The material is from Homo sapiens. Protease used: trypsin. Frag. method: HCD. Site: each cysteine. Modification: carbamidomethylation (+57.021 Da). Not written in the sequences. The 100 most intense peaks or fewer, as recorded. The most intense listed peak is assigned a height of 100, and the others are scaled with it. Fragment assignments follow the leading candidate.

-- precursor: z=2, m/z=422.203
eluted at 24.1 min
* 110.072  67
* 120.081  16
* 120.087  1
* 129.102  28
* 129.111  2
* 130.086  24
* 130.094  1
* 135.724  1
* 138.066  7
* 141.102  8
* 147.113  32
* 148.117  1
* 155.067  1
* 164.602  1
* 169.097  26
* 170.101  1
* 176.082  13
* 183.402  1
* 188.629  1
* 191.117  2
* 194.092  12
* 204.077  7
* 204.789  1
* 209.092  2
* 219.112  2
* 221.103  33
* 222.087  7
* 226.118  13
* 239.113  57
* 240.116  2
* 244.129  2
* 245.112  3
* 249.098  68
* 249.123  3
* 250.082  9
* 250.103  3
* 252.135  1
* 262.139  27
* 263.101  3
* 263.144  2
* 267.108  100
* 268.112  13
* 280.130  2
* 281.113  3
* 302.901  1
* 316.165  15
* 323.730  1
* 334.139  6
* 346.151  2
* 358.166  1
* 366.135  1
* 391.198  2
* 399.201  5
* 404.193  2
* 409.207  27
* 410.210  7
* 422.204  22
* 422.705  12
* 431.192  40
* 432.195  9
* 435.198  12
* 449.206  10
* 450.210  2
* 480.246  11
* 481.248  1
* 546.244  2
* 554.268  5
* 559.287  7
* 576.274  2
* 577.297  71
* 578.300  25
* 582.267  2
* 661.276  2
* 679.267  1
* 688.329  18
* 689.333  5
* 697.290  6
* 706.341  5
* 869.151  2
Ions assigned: y(1) 147.113; y(2) 262.139; y(3) 409.207; y(4) 480.246; y(5) 577.297; y(6) 706.341; b(2) 267.108; b(4) 435.198; b(5) 582.267; b(6) 697.290; y(1)-H2O 129.102; y(1)-NH3 130.086; y(2)-H2O 244.129; y(2)-NH3 245.112; y(3)-H2O 391.198; y(5)-H2O 559.287; y(6)-H2O 688.329; b(2)-H2O 249.098; b(3)-H2O 346.151; a(2) 239.113; a(5) 554.268; precursor++ 422.204; int PA-CO 141.102; int PA 169.097; int AF-CO 191.117; int AF 219.112; int FD 263.101; int PAF 316.165; int AFD 334.139; int PAFD 431.192; immonium H 110.072; immonium F 120.081; y(1) 13C 148.117; int PA 13C 170.101; a(2) 13C 240.116; b(2)-H2O 13C 250.103; y(2) 13C 263.144; b(2) 13C 268.112; y(3) 13C 410.210; precursor++ 13C 422.705; int PAFD 13C 432.195; y(4) 13C 481.248; y(5) 13C 578.300; y(6)-H2O 13C 689.333
Call: HEPAFDK
Probability: 99%
Not ruled out: none in contention
Modified residues: none; Chemical formula: C38H54N10O12; Monoisotopic mass: 842.3923 Da; Matched intensity: 84%; Bond coverage: 6 of 6; Protein match: Glycine N-methyltransferase (GNMT, Q14749); Taxon: Homo sapiens; Neutral mass: 842.391 Da; Residues the ladder does not order: none